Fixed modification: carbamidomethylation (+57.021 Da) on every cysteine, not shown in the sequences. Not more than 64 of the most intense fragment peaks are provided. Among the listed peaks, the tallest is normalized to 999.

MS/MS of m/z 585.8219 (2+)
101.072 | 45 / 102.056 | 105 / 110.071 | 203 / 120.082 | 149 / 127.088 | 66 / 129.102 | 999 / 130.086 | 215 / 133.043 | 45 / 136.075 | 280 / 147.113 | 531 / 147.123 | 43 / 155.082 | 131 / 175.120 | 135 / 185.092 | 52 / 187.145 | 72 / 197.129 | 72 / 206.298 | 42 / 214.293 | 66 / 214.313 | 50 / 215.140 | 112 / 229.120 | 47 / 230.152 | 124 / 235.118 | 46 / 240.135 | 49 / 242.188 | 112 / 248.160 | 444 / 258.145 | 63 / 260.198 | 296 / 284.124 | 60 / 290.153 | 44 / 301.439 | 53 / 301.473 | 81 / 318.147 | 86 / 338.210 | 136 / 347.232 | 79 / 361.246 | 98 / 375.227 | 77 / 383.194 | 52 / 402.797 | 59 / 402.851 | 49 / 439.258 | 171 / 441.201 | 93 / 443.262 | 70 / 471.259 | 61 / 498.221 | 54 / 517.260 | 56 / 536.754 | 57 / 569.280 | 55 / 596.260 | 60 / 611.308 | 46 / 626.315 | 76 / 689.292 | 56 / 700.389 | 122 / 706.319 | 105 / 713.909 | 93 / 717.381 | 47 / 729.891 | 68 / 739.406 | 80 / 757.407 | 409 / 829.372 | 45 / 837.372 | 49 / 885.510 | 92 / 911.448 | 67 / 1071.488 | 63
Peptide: GDLKGPEVDIK
Confidence: 0.50
Other contenders: GDLKGPEVDLK (confidence 0.50)
The sequence fits with Ile and with Leu.
Measured neutral mass: 1169.629 Da
Peak assignments, assuming the first: {"immonium E": 102.056, "y1-H2O": 129.102, "y1-NH3": 130.086, "y1": 147.113, "y2-H2O": 242.188, "a3": 258.145, "y2": 260.198, "GPE internal": 284.124, "y3": 375.227, "GPEV internal": 383.194, "PEVD internal": 441.201, "y8²⁺": 443.262, "b5": 471.259, "y6": 700.389, "y7-H2O": 739.406, "y7": 757.407, "y8": 885.510, "b9": 911.448}

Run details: In terms of species, the sample is from Sus scrofa domesticus. The enzyme used for digestion was trypsin. Run on Q Exactive HF, fragmented with HCD.